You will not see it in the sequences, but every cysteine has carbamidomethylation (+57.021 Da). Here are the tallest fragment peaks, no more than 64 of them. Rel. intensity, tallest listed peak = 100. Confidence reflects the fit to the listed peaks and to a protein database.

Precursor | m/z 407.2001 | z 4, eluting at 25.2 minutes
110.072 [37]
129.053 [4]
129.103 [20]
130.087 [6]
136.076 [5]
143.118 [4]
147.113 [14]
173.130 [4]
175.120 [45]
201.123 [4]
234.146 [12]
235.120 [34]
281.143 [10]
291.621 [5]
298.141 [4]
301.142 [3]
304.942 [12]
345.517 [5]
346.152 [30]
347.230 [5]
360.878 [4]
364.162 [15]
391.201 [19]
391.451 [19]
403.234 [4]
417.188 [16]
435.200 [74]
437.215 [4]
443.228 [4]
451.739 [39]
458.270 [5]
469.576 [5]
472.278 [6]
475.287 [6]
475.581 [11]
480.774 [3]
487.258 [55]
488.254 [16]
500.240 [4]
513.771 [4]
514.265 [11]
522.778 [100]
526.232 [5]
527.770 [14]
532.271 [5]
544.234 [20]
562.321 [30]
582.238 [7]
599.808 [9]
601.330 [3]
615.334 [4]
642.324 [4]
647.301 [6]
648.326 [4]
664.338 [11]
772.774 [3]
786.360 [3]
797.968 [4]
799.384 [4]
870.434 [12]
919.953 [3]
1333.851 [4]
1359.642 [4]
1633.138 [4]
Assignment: HPEAM(ox)AAVRDEIDR
ID confidence: confident
Error: +5.2 ppm
Cleavages seen: 10 of 13
Measured neutral mass: 1624.771 Da
Residues whose order the peaks leave open: H1-P2, V8-R9, I12-D13
Fragment assignments: 175.120 (y1+); 403.234 (y3+); 532.271 (y4+); 647.301 (y5+); 451.739 (y7++); 487.258 (y8++); 522.778 (y9++); 235.120 (b2+); 364.162 (b3+); 435.200 (b4+); 582.238 (b5+); 291.621 (b5++); 514.265 (y4-H2O+); 443.228 (y7-NH3++); 513.771 (y9-H2O++); 346.152 (b3-H2O+); 417.188 (b4-H2O+); 391.201 (prec-CH4SO++++); 298.141 (internal PEA); 110.072 (imm H); 391.451 (prec-CH4SO++++ iso1)

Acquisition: organism=Homo sapiens. Peptides were produced with trypsin as the protease. These are HCD spectra.